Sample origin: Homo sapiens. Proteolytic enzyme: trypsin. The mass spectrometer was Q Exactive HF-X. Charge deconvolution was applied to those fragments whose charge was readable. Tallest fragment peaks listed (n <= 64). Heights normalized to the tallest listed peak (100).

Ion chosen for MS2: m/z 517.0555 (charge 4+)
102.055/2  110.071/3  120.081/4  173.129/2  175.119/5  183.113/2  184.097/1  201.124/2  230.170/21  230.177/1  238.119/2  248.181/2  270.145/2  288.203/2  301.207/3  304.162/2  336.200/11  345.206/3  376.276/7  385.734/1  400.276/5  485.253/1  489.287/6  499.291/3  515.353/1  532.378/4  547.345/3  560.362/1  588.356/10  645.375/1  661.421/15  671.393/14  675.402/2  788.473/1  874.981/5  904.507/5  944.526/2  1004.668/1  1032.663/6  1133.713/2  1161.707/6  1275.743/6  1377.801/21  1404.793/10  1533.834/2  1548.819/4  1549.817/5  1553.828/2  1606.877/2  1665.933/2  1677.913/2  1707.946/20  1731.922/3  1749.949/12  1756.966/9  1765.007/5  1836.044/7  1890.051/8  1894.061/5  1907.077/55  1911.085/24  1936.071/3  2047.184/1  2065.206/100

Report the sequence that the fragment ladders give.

Since the precursor at m/z 517.0555 has charge 4+, its neutral mass is 2064.193 Da.

Reading the y ions from the C-terminus, with water plus a proton (19.018) as the start:
y1 376.276: +357.258 = K(+229.16)
y2 532.378: +156.102 = R
y3 661.421: +129.043 = E
y5 904.507: +243.086 = a gap, perhaps D + Q, or E + N, or G + W
y? 1665.933: +761.426 = a gap, left open
y? 1765.007: +99.074 = V
Final y -> MH+: 300.19 = A with the terminal +229.16

b series from the N-terminal end, starting value H+ (1.007):
b1 301.207: +300.200 = A with the terminal +229.16
b2 400.276: +99.069 = V
b3 547.345: +147.069 = F
b4 675.402: +128.057 = Q
b5 1032.663: +357.261 = K(+229.16)
b6 1161.707: +129.044 = E
b7 1275.743: +114.036 = N
b8 1404.793: +129.050 = E
b9 1533.834: +129.041 = E
From the end of the b ladder to the whole peptide (MH+, less water): 513.36 = a gap, perhaps K(+229.16) + R

Record: peptide [+229.1629]-AVFQK[+229.1629]ENEERK[+229.1629], matched; mass 2064.194 Da, calculated.

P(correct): 99%
Peak labels: 102.055: imm(E) | 120.081: imm(F) | 230.170: intact tag | 301.207: b(1) | 376.276: y(1) | 400.276: b(2) | 515.353: y(2)-NH3 | 532.378: y(2) | 547.345: b(3) | 661.421: y(3) | 675.402: b(4) | 904.507: y(5) | 1004.668: a(5) | 1032.663: b(5) | 1133.713: a(6) | 1161.707: b(6) | 1275.743: b(7) | 1404.793: b(8) | 1533.834: b(9) | 1665.933: y(9) | 1765.007: y(10) | 2065.206: prec